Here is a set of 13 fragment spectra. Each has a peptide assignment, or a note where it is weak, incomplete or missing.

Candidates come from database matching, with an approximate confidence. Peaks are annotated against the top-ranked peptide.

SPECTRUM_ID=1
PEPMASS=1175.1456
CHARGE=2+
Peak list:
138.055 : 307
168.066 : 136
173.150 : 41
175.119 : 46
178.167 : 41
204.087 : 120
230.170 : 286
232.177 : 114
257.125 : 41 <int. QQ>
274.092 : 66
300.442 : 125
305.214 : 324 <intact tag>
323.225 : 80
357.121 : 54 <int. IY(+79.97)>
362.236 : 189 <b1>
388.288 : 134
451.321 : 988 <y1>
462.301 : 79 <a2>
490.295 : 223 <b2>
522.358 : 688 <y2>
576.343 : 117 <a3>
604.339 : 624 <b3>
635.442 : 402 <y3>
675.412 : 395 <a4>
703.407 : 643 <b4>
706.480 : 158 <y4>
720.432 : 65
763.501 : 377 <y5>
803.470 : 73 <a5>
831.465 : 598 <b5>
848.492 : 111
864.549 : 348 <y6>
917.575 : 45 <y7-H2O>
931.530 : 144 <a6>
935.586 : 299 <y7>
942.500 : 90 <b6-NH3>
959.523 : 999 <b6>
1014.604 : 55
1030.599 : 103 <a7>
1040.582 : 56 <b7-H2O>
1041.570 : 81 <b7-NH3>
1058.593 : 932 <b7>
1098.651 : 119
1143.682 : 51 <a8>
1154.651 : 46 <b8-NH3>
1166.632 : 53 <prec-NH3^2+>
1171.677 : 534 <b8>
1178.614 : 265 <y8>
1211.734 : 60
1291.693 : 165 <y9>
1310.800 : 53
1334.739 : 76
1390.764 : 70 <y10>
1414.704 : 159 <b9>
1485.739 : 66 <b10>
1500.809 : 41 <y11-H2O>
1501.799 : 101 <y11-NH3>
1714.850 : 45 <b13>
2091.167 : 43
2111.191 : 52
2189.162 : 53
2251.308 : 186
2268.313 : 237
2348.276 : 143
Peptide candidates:
- (+304.21)-GQNVQQVIY(+79.97)ATGALAK(+304.21) - 0.99
Calculated monoisotopic mass: 2348.2750 Da; Precursor mass error: +0.7 ppm; Organism: Homo sapiens

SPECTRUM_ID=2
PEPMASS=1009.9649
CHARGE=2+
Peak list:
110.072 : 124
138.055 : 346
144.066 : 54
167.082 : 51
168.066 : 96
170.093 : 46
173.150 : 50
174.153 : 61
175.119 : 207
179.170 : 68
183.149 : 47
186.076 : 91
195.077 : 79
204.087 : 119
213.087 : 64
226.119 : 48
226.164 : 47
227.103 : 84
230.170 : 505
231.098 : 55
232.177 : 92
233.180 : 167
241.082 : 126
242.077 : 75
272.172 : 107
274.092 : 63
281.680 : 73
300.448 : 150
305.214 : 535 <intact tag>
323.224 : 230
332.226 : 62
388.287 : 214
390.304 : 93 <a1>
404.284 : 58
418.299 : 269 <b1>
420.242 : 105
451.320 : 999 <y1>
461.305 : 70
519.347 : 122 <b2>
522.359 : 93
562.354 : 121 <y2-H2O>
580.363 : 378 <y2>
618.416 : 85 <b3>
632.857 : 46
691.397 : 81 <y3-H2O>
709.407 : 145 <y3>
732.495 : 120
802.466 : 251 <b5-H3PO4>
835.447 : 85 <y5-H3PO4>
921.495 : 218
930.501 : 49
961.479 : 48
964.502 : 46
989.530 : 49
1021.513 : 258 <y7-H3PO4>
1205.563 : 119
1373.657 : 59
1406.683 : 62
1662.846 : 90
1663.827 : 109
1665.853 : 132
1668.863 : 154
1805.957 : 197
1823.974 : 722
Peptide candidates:
- (+304.21)-LTVS(+79.97)DGES(+79.97)GEEK(+304.21) - 0.99
Calculated monoisotopic mass: 2017.9143 Da; Precursor mass error: +0.4 ppm; Organism: Homo sapiens

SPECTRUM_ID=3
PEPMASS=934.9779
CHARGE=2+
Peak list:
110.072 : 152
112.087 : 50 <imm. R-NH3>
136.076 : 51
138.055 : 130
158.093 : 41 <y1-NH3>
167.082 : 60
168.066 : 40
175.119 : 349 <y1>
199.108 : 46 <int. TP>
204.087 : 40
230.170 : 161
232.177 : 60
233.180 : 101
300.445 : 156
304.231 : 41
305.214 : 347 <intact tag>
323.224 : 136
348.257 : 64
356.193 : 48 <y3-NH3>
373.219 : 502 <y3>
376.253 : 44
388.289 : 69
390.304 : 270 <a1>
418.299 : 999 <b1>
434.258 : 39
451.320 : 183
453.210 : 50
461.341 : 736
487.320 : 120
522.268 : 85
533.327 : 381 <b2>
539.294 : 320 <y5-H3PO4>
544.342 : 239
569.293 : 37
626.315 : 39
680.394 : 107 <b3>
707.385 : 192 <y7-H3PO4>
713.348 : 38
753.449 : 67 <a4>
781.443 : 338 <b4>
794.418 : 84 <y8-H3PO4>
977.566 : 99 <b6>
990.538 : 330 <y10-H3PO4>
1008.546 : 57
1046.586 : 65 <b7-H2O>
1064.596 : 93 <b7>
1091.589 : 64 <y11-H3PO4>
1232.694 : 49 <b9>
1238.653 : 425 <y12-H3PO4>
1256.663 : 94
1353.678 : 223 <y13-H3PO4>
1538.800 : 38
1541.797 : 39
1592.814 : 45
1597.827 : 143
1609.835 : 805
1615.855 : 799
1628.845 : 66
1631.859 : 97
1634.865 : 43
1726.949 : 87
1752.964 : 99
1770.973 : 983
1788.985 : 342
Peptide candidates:
- (+304.21)-IDFTPVSPAPS(+79.97)PTR - 0.99
Calculated monoisotopic mass: 1867.9406 Da; Precursor mass error: +0.4 ppm; Organism: Homo sapiens

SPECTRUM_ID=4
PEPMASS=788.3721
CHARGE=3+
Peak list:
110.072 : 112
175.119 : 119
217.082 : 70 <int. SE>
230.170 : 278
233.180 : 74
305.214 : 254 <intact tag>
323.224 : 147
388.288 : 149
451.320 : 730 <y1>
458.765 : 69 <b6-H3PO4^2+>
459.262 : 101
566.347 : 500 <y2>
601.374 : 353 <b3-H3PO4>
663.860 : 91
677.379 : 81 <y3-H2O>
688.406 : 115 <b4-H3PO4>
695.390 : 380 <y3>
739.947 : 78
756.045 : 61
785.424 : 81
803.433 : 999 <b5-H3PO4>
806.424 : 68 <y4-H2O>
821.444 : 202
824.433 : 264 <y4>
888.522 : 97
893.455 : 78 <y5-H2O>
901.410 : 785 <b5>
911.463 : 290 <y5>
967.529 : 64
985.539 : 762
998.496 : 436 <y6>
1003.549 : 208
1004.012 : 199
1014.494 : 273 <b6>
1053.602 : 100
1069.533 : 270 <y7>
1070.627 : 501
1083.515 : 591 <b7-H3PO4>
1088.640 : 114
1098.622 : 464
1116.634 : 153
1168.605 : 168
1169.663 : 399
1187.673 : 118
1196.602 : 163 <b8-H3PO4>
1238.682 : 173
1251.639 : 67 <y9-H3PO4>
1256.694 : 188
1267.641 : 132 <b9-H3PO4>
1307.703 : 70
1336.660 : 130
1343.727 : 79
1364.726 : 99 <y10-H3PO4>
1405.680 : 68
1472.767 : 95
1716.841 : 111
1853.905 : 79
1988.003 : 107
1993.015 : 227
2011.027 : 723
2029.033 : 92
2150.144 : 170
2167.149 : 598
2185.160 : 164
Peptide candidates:
- (+304.21)-RAS(+79.97)SDLS(+79.97)IASSEEDK(+304.21) - 0.75
- (+304.21)-RASS(+79.97)DLS(+79.97)IASSEEDK(+304.21) - 0.20
Organism: Homo sapiens

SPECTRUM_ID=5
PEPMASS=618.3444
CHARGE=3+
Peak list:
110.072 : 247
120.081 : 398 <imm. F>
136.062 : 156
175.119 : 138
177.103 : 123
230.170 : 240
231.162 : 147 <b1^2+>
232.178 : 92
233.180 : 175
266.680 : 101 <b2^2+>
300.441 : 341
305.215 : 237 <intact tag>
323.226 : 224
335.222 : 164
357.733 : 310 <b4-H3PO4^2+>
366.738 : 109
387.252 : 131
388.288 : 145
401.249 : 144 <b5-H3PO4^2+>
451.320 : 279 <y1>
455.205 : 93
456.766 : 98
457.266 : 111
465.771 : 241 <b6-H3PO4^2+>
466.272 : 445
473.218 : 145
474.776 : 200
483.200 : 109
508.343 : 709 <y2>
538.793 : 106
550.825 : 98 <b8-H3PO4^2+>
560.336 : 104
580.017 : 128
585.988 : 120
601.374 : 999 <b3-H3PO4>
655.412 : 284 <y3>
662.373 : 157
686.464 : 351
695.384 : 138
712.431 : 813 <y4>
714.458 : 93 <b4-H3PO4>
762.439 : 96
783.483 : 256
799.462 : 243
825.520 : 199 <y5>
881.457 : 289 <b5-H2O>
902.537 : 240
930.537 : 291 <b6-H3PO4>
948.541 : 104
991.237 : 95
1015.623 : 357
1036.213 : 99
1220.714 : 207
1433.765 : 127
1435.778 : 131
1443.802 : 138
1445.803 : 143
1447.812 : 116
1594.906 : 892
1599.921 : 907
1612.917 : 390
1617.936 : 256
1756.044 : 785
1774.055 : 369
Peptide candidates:
- (+304.21)-RAS(+79.97)LSEIGFGK(+304.21) - 0.65
- (+304.21)-RASLS(+79.97)EIGFGK(+304.21) - 0.30
Organism: Homo sapiens

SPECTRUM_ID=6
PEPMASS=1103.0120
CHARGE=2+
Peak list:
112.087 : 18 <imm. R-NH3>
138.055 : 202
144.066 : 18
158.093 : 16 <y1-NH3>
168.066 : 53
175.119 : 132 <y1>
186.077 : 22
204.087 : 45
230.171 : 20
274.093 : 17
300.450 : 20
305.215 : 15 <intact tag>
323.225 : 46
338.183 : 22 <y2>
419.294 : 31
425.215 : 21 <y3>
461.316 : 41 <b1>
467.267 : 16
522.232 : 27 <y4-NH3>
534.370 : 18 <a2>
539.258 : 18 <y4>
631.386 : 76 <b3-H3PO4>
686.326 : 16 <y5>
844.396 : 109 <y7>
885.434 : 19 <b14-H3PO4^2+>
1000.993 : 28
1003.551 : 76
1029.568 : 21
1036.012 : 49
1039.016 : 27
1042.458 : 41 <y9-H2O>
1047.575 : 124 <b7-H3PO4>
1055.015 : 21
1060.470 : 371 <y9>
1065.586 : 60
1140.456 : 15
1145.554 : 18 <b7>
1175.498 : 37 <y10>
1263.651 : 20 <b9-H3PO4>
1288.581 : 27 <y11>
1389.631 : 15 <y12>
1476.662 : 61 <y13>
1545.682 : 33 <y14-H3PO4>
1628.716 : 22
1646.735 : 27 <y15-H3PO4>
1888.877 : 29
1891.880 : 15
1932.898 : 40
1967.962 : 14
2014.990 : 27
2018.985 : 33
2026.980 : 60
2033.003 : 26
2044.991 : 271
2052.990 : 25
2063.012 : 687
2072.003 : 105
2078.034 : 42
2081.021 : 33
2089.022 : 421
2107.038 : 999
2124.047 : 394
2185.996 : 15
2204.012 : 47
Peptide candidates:
- (+304.21)-RTS(+79.97)STLDSEGTFNSYR - 0.85
- (+304.21)-RT(+79.97)SSTLDSEGTFNSYR - 0.10
Calculated monoisotopic mass: 2204.0071 Da; Precursor mass error: +1.0 ppm; Organism: Homo sapiens

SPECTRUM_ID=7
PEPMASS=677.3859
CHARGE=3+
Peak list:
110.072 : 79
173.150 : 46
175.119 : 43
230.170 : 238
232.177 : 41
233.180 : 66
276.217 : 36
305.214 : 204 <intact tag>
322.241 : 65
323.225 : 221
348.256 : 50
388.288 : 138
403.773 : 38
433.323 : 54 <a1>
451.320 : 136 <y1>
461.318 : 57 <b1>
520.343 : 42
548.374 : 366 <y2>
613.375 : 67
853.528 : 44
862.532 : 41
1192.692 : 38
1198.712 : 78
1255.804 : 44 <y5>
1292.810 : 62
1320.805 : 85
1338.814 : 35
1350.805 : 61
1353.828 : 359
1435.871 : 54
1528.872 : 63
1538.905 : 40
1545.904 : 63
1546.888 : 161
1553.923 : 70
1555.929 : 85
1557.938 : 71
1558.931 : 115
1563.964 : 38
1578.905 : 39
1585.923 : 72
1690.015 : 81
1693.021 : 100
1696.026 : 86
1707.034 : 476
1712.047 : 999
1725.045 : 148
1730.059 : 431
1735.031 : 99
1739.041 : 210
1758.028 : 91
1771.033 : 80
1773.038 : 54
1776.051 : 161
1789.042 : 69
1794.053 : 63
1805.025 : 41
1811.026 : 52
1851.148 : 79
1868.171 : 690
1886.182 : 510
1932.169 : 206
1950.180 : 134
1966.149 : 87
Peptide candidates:
- (+304.21)-RM(+15.99)S(+79.97)FQK(+304.21)PK(+304.21) - 0.90
Calculated monoisotopic mass: 2029.1366 Da; Precursor mass error: -0.3 ppm; Organism: Homo sapiens

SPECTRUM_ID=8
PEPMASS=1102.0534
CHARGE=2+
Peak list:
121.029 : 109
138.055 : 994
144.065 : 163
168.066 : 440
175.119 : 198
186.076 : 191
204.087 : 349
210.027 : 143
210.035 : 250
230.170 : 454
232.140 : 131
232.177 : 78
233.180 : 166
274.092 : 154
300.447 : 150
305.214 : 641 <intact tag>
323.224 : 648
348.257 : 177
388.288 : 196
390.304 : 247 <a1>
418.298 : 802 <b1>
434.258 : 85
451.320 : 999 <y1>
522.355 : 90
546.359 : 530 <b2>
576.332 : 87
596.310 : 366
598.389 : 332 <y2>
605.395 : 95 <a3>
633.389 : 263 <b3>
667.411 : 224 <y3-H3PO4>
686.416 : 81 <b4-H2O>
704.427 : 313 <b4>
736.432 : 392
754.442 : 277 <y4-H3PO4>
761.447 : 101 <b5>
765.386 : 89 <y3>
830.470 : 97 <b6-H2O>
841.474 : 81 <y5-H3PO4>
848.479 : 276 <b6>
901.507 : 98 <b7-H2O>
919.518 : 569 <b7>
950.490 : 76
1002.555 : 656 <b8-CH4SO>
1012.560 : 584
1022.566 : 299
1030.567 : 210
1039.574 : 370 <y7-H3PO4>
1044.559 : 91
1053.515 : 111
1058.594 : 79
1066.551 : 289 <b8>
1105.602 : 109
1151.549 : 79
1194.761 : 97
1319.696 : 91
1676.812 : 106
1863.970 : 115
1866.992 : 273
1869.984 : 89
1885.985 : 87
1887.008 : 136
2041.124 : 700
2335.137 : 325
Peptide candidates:
- (+304.21)-LQSAGSAM(+15.99)PTSSS(+79.97)FK(+304.21) - 0.95
Calculated monoisotopic mass: 2202.0889 Da; Precursor mass error: +1.5 ppm; Organism: Homo sapiens

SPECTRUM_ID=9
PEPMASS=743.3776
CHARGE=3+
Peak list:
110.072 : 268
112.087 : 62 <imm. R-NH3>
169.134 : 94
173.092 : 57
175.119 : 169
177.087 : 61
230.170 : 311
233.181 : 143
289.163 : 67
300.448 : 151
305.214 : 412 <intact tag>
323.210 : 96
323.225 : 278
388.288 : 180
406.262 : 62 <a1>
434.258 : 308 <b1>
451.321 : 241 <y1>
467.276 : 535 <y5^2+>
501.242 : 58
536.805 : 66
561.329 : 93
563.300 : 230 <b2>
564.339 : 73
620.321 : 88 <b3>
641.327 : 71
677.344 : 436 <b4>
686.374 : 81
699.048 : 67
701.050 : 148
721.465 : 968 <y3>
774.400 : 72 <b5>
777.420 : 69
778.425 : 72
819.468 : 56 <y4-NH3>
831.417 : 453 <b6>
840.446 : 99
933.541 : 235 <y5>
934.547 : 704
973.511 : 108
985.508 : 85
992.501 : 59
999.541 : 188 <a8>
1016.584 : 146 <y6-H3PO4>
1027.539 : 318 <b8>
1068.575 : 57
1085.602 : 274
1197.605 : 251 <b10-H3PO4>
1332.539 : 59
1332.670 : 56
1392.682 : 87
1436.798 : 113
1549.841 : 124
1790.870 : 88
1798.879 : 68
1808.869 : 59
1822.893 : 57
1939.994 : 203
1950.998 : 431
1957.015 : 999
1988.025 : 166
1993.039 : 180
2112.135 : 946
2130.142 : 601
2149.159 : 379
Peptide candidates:
- (+304.21)-EEGGPGPVST(+79.97)PDNRK(+304.21) - 0.90
- (+304.21)-EEGGPGPVS(+79.97)TPDNRK(+304.21) - 0.05
Calculated monoisotopic mass: 2227.1131 Da; Precursor mass error: -1.0 ppm; Organism: Homo sapiens

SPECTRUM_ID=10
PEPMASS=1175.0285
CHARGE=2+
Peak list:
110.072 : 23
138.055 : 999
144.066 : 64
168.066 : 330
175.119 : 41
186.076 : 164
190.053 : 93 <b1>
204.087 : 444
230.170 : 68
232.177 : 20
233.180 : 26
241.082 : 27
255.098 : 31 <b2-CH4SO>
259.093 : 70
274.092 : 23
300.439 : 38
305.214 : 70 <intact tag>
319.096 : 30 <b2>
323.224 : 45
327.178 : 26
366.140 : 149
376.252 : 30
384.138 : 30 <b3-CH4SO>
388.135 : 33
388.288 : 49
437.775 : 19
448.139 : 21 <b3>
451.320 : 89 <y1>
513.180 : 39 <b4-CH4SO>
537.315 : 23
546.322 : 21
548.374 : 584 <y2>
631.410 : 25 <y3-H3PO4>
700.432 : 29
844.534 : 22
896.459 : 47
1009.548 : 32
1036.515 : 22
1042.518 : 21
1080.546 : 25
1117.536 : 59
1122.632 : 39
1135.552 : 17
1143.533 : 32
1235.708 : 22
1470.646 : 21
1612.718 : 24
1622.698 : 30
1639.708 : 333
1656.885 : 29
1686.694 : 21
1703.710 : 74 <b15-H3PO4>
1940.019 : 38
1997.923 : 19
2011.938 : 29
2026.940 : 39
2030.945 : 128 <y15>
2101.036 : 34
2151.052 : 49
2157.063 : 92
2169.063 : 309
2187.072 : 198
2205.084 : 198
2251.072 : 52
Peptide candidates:
- (+42.01)-M(+15.99)EEESGEELGLDRST(+79.97)PK(+304.21) - 0.75
- (+42.01)-M(+15.99)EEESGEELGLDRS(+79.97)TPK(+304.21) - 0.15
Organism: Homo sapiens

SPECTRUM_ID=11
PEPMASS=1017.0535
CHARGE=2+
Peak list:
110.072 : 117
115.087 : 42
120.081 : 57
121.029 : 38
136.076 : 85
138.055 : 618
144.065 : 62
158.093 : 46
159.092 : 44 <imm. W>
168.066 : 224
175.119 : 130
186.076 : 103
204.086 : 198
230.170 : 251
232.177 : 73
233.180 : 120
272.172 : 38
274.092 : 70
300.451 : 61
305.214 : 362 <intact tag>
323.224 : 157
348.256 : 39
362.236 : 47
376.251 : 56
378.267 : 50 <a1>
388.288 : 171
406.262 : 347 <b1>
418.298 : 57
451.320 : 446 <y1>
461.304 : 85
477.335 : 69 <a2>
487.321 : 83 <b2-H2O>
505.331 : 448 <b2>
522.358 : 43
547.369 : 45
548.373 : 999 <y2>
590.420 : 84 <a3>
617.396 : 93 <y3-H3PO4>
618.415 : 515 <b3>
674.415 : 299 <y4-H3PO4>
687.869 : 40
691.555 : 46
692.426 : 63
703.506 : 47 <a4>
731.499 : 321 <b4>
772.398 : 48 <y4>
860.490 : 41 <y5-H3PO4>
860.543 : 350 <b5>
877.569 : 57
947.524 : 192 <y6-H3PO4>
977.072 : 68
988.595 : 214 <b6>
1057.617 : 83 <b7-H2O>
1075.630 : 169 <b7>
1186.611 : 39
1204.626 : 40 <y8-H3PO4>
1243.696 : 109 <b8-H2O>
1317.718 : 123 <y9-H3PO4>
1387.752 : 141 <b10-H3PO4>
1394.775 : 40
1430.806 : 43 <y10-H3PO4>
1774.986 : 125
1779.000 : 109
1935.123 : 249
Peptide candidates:
- (+304.21)-TVIIEQSWGS(+79.97)PK(+304.21) - 0.99
Calculated monoisotopic mass: 2032.0891 Da; Precursor mass error: +1.6 ppm; Organism: Homo sapiens

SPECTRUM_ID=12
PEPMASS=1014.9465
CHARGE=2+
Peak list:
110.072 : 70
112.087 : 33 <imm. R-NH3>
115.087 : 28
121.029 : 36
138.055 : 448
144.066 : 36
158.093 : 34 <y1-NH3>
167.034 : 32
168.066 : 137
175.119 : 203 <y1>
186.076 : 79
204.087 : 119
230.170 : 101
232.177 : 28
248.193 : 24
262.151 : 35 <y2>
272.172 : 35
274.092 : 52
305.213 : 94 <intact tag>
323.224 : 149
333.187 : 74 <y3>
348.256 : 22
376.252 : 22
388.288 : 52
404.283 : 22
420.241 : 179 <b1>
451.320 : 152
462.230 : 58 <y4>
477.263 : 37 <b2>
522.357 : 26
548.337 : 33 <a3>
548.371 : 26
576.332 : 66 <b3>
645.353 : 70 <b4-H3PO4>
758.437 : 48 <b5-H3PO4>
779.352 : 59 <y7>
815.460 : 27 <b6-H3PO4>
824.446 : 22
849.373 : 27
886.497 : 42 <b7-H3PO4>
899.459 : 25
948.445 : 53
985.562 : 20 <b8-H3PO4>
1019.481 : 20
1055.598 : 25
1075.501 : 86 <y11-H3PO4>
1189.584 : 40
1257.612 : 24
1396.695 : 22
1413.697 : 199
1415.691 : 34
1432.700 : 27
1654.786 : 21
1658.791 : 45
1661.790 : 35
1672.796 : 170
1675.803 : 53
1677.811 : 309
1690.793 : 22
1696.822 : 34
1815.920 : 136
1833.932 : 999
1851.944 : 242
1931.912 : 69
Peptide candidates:
- (+304.21)-DGVS(+79.97)LGAVS(+79.97)STEEASR - 0.95
Calculated monoisotopic mass: 2027.8775 Da; Precursor mass error: +0.5 ppm; Organism: Homo sapiens

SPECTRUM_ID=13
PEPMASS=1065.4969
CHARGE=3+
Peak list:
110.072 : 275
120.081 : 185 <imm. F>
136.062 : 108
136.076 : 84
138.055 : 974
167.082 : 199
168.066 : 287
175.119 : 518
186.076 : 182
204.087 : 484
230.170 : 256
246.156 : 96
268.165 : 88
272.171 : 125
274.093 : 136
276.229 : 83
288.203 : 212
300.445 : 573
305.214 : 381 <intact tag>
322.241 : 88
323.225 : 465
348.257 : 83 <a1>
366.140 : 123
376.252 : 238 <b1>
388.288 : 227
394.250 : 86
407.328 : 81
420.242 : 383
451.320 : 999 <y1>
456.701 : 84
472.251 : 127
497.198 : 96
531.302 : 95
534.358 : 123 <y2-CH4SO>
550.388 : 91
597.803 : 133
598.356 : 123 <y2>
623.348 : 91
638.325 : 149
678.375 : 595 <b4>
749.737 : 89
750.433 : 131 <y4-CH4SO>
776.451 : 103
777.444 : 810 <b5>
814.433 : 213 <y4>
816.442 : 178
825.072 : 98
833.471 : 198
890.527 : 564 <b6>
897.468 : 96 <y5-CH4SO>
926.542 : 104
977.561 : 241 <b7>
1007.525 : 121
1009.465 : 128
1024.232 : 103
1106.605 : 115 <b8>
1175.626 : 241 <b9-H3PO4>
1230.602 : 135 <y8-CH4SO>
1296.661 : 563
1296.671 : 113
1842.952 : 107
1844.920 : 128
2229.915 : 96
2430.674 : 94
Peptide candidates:
- (+304.21)-ASSQVLSES(+79.97)PSQDSLDAFM(+15.99)SEM(+15.99)K(+304.21) - 0.80
- none of these - 0.20

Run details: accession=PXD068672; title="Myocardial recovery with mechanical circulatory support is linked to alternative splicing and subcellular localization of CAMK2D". The sample was prepared from Homo sapiens. The study looks for molecular signatures of myocardial recovery after left ventricular assist device (LVAD) support in heart failure. Paired pre- and post-LVAD left ventricular samples from responders and non-responders, plus non-failing control hearts, were profiled by TMTpro quantitative proteomics and phosphoproteomics. The peptides come from proteins digested with trypsin. Mass spectrometer used: Q Exactive HF-X. Processing: isotope clusters collapsed and converted to charge 1; other peaks left as measured.